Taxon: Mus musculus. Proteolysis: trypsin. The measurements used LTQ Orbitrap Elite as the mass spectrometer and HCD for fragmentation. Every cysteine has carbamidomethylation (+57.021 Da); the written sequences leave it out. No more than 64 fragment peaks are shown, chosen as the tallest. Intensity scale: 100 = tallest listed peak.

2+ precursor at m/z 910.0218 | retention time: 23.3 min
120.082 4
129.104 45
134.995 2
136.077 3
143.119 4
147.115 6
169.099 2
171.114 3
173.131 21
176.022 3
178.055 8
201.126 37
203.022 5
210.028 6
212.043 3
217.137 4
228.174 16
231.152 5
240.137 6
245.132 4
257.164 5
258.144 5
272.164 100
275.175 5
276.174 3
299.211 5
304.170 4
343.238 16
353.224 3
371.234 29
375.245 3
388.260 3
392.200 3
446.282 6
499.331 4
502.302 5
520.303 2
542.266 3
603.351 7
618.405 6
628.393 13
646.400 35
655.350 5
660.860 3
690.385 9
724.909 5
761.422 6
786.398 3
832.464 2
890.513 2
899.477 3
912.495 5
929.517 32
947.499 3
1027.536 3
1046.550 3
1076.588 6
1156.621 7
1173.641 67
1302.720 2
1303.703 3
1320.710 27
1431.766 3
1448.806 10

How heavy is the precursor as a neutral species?
The m/z less the proton mass (1.00728), all multiplied by 2, is 1818.029 Da.

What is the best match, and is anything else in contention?
SIAVKFPFPAASTNLQK
Match confidence: 90%

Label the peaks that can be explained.
272.164 -> b3+, 1173.641 -> y11+, 129.104 -> y1-H2O+, 201.126 -> b2+, 646.400 -> b6+, 929.517 -> y9+, 371.234 -> b4+, 1320.710 -> y12+, 173.131 -> a2+, 343.238 -> a4+, 228.174 -> internal-VK, 628.393 -> b6-H2O+, 1448.806 -> y13+, 690.385 -> y6+, 1156.621 -> y11-NH3+, 603.351 -> y5+, 446.282 -> internal-AVKF, 618.405 -> a6+, 240.137 -> internal-PAA, 761.422 -> y7+, 1076.588 -> y10+, 147.115 -> y1+, 724.909 -> y13++, 275.175 -> y2+, 299.211 -> internal-AVK, 502.302 -> y4+, 912.495 -> y9-NH3+, 257.164 -> y2-H2O+, 245.132 -> internal-FP, 143.119 -> internal-AV-CO, 499.331 -> b5+, 217.137 -> internal-FP-CO, 120.082 -> immonium F, 171.114 -> internal-AV, 542.266 -> internal-PAASTN, 388.260 -> y3+, 392.200 -> internal-FPF, 660.860 -> y12++, 276.174 -> internal-KF, 353.224 -> b4-H2O+, 375.245 -> internal-VKF, 832.464 -> y8+, 169.099 -> internal-PA

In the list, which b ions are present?
b2, b3, b4, b5 and b6.

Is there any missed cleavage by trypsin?
The chain stayed uncut after K5, which makes 1.

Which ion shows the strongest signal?
m/z 272.164 is due to b3+, that is, the first 3 residues (SIA), charge 1+.

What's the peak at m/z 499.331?
m/z 499.331: b5+, the first 5 residues (SIAVK), charge 1+.